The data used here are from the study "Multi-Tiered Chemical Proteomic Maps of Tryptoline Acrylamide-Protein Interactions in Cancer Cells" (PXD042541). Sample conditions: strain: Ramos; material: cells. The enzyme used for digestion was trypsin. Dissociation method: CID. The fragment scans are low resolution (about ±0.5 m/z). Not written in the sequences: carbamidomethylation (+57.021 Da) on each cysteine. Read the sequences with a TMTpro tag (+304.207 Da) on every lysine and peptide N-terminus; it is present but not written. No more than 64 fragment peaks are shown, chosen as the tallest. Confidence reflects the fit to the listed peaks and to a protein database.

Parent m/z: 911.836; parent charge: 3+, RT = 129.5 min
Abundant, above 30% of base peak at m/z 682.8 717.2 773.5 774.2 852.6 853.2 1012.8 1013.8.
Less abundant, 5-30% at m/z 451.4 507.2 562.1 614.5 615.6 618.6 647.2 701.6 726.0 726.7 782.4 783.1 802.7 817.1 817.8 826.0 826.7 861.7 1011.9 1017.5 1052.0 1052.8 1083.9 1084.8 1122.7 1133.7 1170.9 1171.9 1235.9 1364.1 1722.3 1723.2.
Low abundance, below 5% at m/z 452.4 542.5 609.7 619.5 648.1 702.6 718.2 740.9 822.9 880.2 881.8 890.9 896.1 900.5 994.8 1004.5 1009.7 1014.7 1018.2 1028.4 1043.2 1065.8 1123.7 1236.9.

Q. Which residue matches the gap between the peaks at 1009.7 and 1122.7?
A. Gap: 113.0 | Match: leucine or isoleucine (L/I) | Residue mass: 113.1

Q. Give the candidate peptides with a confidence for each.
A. ELM[Oxidation]GEEILGASLSAPLTSYK
Certainty: secure

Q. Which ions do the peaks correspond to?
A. 451.4 -> y1, 452.4 -> y1 isotope, 507.2 -> y6++, 542.5 -> y7++, 562.1 -> b7++, 614.5 -> y2, 615.6 -> y2 isotope, 618.6 -> b8++, 647.2 -> b9++, 682.8 -> b10++, 701.6 -> y3, 702.6 -> y3 isotope, 717.2 -> b11-H2O++, 726.0 -> b11++, 773.5 -> b12-H2O++, 802.7 -> y4, 817.1 -> b13-H2O++, 826.0 -> b13++, 852.6 -> b14-H2O++ or a5, 861.7 -> b14++, 994.8 -> y6-H2O, 1009.7 -> b6, 1011.9 -> y17-H2O++, 1012.8 -> y6, 1013.8 -> y6 isotope, 1017.5 -> b17++, 1052.0 -> b18-H2O++, 1065.8 -> y7-H2O, 1083.9 -> y7, 1084.8 -> y7 isotope, 1122.7 -> b7, 1123.7 -> b7 isotope, 1170.9 -> y8, 1171.9 -> y8 isotope, 1235.9 -> b8, 1236.9 -> b8 isotope

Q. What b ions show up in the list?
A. b6, b7, b8, b9, b10, b11, b13, b14 and b17.